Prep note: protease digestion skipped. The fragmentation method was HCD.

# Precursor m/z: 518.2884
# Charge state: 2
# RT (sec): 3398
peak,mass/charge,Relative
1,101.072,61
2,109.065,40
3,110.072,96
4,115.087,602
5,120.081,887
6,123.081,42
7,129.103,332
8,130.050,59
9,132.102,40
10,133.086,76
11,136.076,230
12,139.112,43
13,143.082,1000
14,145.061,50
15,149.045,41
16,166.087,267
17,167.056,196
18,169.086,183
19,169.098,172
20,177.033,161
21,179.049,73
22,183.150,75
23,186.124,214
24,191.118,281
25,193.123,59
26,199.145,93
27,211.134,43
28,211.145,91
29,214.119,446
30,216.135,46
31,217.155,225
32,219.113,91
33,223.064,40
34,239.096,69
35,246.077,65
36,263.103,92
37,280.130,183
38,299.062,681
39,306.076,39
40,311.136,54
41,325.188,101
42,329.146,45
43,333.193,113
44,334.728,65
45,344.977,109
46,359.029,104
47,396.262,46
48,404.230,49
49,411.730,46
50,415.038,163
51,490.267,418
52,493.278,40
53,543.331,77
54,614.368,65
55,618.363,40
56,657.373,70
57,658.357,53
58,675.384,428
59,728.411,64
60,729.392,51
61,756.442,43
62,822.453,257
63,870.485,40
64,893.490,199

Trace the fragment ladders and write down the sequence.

Charge 2+ and m/z 518.2884 put the neutral mass of the precursor at 1034.562 Da.

From the C-terminus, the y series, with water plus one proton (19.018) as its origin:
y1 166.087: +147.069 = F
y2 280.130: +114.043 = N
y4 490.267: +210.137 = maybe L/I + P; order not shown
y5 618.363: +128.096 = K
y6 675.384: +57.021 = G
y7 822.453: +147.069 = F
y8 893.490: +71.037 = A
From the last y ion to the intact peptide (MH+): 142.08 = tentatively A + A

Series: b; read from: N-terminus; start: a proton (1.007):
b2 143.082: +142.075 = tentatively A + A
b3 214.119: +71.037 = A
b? 756.442: +542.323 = unidentified residues
b? 870.485: +114.043 = N
MH+ less water exceeds the last b ion by 147.07, corresponding to F

These singly charged ions give only part of the sequence: (142.075 Da)AFGK(210.137 Da)NF.

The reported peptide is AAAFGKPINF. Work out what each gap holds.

142.075: AA, 142.074 by calculation
210.137: PI, 210.137 by calculation
The whole peptide comes to 1034.555 Da, against 1034.562 measured.

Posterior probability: 99%
Labelled peaks:
* 143.082 = b2
* 120.081 = Imm-F
* 115.087 = a2
* 214.119 = b3
* 675.384 = y6
* 490.267 = y4
* 191.118 = internal AF-28
* 166.087 = y1
* 822.453 = y7
* 186.124 = a3
* 893.490 = y8
* 280.130 = y2
* 333.193 = internal FGK
* 325.188 = internal PIN
* 263.103 = y2-17
* 211.145 = internal PI
* 219.113 = internal AF
* 183.150 = internal PI-28
* 658.357 = y6-17
* 404.230 = internal AFGK
* 411.730 = y7^2
* 396.262 = internal GKPI
* 756.442 = b8
* 870.485 = b9
* 618.363 = y5